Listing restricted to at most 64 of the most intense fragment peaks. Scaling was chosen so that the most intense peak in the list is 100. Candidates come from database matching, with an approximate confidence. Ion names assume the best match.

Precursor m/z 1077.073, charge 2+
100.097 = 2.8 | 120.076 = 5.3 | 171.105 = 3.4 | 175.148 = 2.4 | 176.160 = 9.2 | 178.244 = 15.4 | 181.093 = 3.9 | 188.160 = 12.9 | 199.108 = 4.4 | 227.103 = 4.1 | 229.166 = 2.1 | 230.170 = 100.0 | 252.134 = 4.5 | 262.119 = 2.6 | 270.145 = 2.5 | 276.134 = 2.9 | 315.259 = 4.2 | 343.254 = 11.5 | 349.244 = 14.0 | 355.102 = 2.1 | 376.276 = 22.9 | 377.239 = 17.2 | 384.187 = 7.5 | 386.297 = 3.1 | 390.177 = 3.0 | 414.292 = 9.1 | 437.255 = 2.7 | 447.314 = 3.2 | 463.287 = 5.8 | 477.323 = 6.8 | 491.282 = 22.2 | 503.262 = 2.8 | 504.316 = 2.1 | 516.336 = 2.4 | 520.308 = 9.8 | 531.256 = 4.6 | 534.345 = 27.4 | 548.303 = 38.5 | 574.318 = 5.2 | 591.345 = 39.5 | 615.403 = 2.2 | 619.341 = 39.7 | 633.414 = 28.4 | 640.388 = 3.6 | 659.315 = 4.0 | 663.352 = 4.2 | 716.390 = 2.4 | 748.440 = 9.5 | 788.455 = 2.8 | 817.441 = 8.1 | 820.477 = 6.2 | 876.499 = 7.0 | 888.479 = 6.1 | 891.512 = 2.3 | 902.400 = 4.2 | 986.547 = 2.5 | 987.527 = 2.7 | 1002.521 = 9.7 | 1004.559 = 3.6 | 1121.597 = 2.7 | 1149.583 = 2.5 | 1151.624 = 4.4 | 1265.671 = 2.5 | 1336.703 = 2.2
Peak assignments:
  376.276 y1+ +K(+229.16)
  477.323 y2+ +T
  534.345 y3+ +G
  633.414 y4+ +V
  748.440 y5+ +D
  876.499 y6+ +Q
  1004.559 y7+ +Q
  1151.624 y8+ +F
  1265.671 y9+ +N
  1336.703 y10+ +A
  377.239 b1+ +(+229.16)-F
  491.282 b2+ +N
  548.303 b3+ +G
  619.341 b4+ +A
  716.390 b5+ +P
  817.441 b6+ +T
  888.479 b7+ +A
  1002.521 b8+ +N
  1149.583 b9+ +F
  516.336 y3-H2O+
  615.403 y4-H2O+
  986.547 y7-H2O+
  987.527 y7-NH3+
  349.244 a1+
  463.287 a2+
  520.308 a3+
  591.345 a4+
  1121.597 a9+
  199.108 internal PT
  252.134 internal APT-H2O
  262.119 internal NF
  270.145 internal APT
  276.134 internal FQ
  384.187 internal PTAN
  390.177 internal NFQ
  531.256 internal PTANF
  659.315 internal PTANFQ
  230.170 whole tag
Potential peptides:
1. (+229.16)-FNGAPTANFQQDVGTK(+229.16) (confidence 99%)
Modified residues: a TMT 6/10/11-plex tag on the N-terminus and a TMT 6/10/11-plex tag on K16; Backbone bonds with an ion: 15 of 15; From protein: Beta-galactoside alpha-2,6-sialyltransferase 1 (ST6GAL1, P15907); Residues: 211-226; Species: Homo sapiens; Measured neutral mass: 2152.131 Da; Residues whose order the peaks leave open: none

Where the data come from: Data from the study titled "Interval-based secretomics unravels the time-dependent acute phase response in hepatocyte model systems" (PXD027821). The analysed material came from Homo sapiens. Secretomes dried, processed by SP3, digested with trypsin/LysC, TMT-labelled, pooled, high-pH reversed-phase fractionated into 8 fractions; nanoLC C18 50 cm, DDA on Q Exactive Plus or Orbitrap Fusion Lumos. Conditions of this sample: material: secretome (cell culture supernatant). Proteins were digested with trypsin.